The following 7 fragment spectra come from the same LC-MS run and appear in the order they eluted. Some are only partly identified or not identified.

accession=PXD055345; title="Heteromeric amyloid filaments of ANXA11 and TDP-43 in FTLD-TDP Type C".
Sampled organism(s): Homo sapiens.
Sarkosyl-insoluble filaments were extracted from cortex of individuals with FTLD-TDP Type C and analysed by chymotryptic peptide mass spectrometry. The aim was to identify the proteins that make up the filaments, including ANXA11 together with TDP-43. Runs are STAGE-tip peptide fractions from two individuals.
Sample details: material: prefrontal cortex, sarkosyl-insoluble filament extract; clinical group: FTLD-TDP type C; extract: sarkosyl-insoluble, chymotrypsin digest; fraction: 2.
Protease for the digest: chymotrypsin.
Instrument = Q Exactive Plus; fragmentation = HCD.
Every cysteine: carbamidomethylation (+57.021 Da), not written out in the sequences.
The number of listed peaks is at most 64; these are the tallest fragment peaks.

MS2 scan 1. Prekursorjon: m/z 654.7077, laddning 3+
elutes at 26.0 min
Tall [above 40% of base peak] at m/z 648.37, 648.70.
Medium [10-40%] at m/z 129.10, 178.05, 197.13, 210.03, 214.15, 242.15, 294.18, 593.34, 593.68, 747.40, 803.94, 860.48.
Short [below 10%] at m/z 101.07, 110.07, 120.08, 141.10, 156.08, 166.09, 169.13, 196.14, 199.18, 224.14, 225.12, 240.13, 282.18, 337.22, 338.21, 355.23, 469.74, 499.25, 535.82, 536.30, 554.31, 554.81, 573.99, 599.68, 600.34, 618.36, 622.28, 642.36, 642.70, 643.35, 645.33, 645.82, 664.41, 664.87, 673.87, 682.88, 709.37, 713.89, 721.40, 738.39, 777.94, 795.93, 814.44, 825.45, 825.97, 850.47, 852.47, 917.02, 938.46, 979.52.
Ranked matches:
  QLLIEEKKEGEKNKKF as its M+1 isotope	0.99
Mods: none; Molecular formula: C88H149N23O27
Fragment ions:
166.09  y1 +F
294.18  y2 +K
664.41  y5 +KNK
850.47  y7 +GE
979.52  y8 +E
554.31  y9^2 +K
618.36  y10^2 +K
682.88  y11^2 +E
747.40  y12^2 +E
803.94  y13^2 +I
860.48  y14^2 +L
573.99  y14^3
917.02  y15^2 +L
242.15  b2 +QL
355.23  b3 +L
673.87  y11-18^2
738.39  y12-18^2
224.14  b2-18
225.12  b2-17
337.22  b3-18
338.21  b3-17
709.37  b6-17
101.07  a1
214.15  a2
648.37  prec-18^3
648.70  prec-17^3
120.08  Imm-F
554.81  y9^2 isotope

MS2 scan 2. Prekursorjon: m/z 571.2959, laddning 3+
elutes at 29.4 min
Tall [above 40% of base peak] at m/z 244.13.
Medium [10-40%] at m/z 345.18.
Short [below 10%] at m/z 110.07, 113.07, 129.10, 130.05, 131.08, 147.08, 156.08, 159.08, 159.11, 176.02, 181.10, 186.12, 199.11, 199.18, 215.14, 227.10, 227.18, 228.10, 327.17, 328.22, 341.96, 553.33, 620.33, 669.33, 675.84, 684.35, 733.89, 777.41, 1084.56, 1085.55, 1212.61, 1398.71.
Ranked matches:
  GTSVQSVREVAEQGKH	0.90
Mods: none; Molecular formula: C70H118N24O26
Fragment ions:
156.08  y1 +H
669.33  y6
620.33  y11^2
684.35  y12^2 +Q
733.89  y13^2 +V
777.41  y14^2 +S
159.08  b2 +GT
345.18  b4 +SV
675.84  y12-17^2
228.10  b3-18
327.17  b4-18
131.08  a2
110.07  Imm-H

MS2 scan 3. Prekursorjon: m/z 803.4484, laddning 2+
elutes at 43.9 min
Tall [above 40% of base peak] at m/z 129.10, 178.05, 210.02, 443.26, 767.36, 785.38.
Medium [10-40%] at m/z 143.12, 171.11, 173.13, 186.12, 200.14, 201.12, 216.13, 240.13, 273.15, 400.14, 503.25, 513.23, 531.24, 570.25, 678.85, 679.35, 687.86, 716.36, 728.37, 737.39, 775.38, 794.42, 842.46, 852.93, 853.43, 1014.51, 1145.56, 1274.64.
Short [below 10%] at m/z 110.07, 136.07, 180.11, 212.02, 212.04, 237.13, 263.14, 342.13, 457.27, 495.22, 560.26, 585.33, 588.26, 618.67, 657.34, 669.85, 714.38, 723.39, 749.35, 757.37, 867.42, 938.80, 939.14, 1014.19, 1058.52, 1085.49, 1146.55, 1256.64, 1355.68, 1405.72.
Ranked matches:
  AKGTVQTGVDTSKTVL as its M+1 isotope	0.80
  none of these	0.20
Fragment ions:
1405.72  y14
200.14  b2 +AK
457.27  b5 +GTV
585.33  b6 +Q
842.46  b9 +TGV
1058.52  b11 +DT
1145.56  b12 +S
687.86  b14^2 +KT
737.39  b15^2 +V
240.13  b3-17
1256.64  b13-17
678.85  b14-18^2
679.35  b14-17^2
794.42  prec-17^2

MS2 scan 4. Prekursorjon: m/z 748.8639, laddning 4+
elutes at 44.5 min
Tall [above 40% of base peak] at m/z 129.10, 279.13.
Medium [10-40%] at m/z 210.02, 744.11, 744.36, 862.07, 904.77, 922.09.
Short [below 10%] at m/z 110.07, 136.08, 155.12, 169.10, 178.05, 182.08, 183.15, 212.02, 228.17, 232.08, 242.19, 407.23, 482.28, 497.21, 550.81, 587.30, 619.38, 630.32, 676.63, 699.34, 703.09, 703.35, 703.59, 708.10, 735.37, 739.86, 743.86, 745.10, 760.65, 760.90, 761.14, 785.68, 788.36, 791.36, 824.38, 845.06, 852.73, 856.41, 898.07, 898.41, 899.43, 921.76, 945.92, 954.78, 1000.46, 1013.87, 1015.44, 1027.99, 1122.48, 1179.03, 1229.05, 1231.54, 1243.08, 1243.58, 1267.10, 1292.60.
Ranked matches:
  KVACAEEWQESRTEGEHSKEVIKPY as its M+2 isotope	0.99
Mods: only the fixed ones; Molecular formula: C129H200N36O44S
Fragment ions:
182.08  y1 +Y
279.13  y2 +P
407.23  y3 +K
619.38  y5 +VI
482.28  y8^2 +SKE
550.81  y9^2 +H
587.30  y15^3
630.32  y16^3 +E
898.07  y22^3
921.76  y23^3 +A
954.78  y24^3 +V
228.17  b2 +KV
788.36  b7
1231.54  b10 +WQE
945.92  b16^2
676.63  b17^3 +H
791.36  b20^3 +SKE
824.38  b21^3 +V
1292.60  b22^2 +I
862.07  b22^3
904.77  b23^3 +K
743.86  prec-18^4
744.11  prec-17^4
232.08  int. AC
242.19  int. IK
110.07  Imm-H
136.08  Imm-Y
744.36  prec-17^4 isotope
898.41  y22^3 isotope
922.09  y23^3 isotope

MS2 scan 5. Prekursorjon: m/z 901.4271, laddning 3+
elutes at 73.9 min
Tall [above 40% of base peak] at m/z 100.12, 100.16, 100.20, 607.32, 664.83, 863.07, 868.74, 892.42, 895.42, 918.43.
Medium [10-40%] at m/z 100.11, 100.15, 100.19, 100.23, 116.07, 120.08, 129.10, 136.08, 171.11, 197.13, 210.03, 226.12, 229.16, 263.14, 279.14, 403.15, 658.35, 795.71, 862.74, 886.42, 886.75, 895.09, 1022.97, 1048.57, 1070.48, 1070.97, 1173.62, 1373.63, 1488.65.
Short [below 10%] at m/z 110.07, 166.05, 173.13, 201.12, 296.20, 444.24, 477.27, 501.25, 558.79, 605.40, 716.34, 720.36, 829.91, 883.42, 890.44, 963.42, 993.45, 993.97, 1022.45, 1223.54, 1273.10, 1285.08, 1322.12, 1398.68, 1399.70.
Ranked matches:
  RVATTEMEPGWDDLVRERNESNP as its M+1 isotope	0.90
Mods: none; Molecular formula: C112H177N35O41S
Fragment ions:
116.07  y1 +P
716.34  y6
501.25  y8^2 +RE
607.32  y10^2 +LV
664.83  y11^2 +D
892.42  y15^2
1022.45  y17^2 +ME
1223.54  y21^2
1273.10  y22^2 +V
658.35  b6
918.43  b8 +ME
1373.63  b12
1488.65  b13 +D
883.42  y15-18^2
1285.08  b22-17^2
890.44  a8
895.09  prec-18^3
895.42  prec-17^3

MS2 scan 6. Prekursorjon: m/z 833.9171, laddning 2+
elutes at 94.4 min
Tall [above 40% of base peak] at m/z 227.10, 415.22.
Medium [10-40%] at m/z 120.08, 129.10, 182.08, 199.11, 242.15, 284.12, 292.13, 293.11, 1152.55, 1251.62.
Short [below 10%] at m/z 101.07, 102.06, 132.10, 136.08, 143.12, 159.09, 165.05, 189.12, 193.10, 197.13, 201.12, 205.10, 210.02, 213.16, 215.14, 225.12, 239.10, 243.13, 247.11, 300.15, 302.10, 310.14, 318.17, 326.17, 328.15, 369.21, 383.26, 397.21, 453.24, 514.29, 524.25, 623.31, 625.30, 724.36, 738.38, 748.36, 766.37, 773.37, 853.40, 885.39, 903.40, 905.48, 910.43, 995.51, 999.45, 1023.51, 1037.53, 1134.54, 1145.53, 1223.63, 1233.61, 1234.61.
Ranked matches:
  DGELLTHSGLEVPEGL as its M+1 isotope	0.99
Mods: none; Molecular formula: C72H116N18O27
Fragment ions:
132.10  y1 +L
189.12  y2 +G
318.17  y3 +E
415.22  y4 +P
514.29  y5 +V
1037.53  y10
302.10  b3 +DGE
766.37  b7
853.40  b8 +S
910.43  b9 +G
1023.51  b10 +L
1152.55  b11 +E
1251.62  b12 +V
300.15  y3-18
397.21  y4-18
748.36  b7-18
1134.54  b11-18
1233.61  b12-18
738.38  a7
995.51  a10
1223.63  a12
197.13  int. VP
199.11  int. PE-28
215.14  int. LT
225.12  int. EL-18
227.10  int. PE
243.13  int. EL
284.12  int. PEG
326.17  int. EVP
102.06  Imm-E
1234.61  b12-18 isotope

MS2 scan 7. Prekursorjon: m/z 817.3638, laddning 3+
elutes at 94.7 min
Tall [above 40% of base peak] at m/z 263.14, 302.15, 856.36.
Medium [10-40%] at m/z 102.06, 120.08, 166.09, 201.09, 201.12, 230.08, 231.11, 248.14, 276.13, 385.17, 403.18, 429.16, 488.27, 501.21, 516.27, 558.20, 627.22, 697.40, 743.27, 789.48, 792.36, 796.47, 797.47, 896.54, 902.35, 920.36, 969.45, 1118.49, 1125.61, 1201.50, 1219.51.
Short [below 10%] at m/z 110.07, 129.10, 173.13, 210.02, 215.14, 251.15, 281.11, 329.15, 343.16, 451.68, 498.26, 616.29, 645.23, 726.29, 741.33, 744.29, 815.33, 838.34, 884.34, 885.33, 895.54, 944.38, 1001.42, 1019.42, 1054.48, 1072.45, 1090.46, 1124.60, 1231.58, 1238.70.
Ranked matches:
  QFPTDDESVAEIN[+0.9840]GTM[+15.9949]NAHLPF	0.75
  QFPTDDESVAEINGTM[+15.9949]N[+0.9840]AHLPF	0.10
  none of these	0.15
Same sequence; the site is what is uncertain.
Fragment ions, taking the likeliest candidate:
166.09  y1 +F
263.14  y2 +P
1118.49  y10
1231.58  y11 +I
616.29  y11^2
276.13  b2 +QF
920.36  b8
1019.42  b9 +V
1090.46  b10 +A
1219.51  b11 +E
815.33  b7-18
902.35  b8-18
1001.42  b9-18
1072.45  b10-18
1201.50  b11-18
248.14  a2
429.16  int. PTDD
558.20  int. PTDDE
645.23  int. PTDDES
102.06  Imm-E
110.07  Imm-H
120.08  Imm-F